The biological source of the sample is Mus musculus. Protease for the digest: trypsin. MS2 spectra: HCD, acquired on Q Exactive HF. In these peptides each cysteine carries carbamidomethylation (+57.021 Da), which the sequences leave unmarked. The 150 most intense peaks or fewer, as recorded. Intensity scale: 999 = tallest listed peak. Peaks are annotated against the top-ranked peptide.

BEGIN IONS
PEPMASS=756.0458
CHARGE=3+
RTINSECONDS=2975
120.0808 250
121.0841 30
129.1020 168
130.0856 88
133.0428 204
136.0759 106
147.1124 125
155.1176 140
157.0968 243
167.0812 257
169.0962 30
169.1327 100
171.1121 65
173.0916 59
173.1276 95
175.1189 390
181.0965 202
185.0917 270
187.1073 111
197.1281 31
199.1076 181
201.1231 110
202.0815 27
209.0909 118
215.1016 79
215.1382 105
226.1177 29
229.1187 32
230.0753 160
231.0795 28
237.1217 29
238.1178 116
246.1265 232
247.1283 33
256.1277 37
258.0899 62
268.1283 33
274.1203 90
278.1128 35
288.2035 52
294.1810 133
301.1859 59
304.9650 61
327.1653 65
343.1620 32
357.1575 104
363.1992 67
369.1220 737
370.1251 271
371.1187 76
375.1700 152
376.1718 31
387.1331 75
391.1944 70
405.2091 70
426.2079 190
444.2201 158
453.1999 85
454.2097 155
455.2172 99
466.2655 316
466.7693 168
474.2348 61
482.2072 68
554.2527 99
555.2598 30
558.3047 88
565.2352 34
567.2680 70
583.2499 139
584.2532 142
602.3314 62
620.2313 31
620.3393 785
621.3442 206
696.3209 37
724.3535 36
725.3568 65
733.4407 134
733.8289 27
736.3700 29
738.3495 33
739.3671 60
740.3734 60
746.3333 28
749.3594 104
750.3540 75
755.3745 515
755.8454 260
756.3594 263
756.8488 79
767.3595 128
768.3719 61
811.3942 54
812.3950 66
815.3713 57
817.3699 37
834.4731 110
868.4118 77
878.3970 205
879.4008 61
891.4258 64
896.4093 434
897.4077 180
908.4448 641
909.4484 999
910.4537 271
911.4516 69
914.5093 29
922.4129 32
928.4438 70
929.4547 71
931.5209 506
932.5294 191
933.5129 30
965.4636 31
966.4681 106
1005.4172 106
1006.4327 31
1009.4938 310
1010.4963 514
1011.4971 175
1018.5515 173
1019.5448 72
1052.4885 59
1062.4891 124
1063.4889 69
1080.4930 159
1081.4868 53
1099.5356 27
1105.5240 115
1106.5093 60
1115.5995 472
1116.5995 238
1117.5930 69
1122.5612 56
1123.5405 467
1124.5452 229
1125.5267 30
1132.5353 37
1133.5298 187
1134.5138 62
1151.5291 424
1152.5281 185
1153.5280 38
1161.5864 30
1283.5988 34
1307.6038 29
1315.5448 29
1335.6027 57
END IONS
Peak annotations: 147.1124 (y1), 294.1810 (y2), 620.3393 (y5), 834.4731 (y7), 931.5209 (y8), 466.2655 (y8^2), 1018.5515 (y9), 1115.5995 (y10), 558.3047 (y10^2), 444.2201 (b4), 767.3595 (b7), 896.4093 (b8), 1080.4930 (b10), 1151.5291 (b11), 1335.6027 (b13), 129.1020 (y1-18), 130.0856 (y1-17), 405.2091 (y3-17), 602.3314 (y5-18), 426.2079 (b4-18), 749.3594 (b7-18), 878.3970 (b8-18), 1062.4891 (b10-18), 1133.5298 (b11-18), 1134.5138 (b11-17), 567.2680 (b11-18^2), 173.0916 (a2), 739.3671 (a7), 868.4118 (a8), 1123.5405 (a11), 238.1178 (int PSA-18), 256.1277 (int PSA), 327.1653 (int PTQ), 343.1620 (int SAPS), 453.1999 (int PPEE), 474.2348 (int PTQF), 120.0808 (imm F), 121.0841 (imm F M+1), 466.7693 (y8^2 M+1), 621.3442 (y5 M+1), 879.4008 (b8-18 M+1), 897.4077 (b8 M+1), 932.5294 (y8 M+1), 1063.4889 (b10-18 M+1), 1081.4868 (b10 M+1), 1116.5995 (y10 M+1), 1117.5930 (y10 M+2), 1124.5452 (a11 M+1), 1152.5281 (b11 M+1), 1153.5280 (b11 M+2)
Sequences that fit:
1. EASRPPEEPSAPSPTLPTQFK, probability 99%
Chemical formula: C100H156N26O34
Theoretical neutral mass: 2265.1277 Da
Mass error: -5.4 ppm
Explained intensity: 41%
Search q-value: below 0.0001
Taxon: Mus musculus
Measured neutral mass: 2265.116 Da
Order taken from the database: E1-R4, P5-E7, P9-S10, T15-L16, P17-Q19
Another precursor seems to contribute: EPCITPSGITYDR (2+), giving 175.1189 (y1), 387.1331 (b3), 554.2527 (y4), 811.3942 (y7), 908.4448 (y8), 1009.4938 (y9)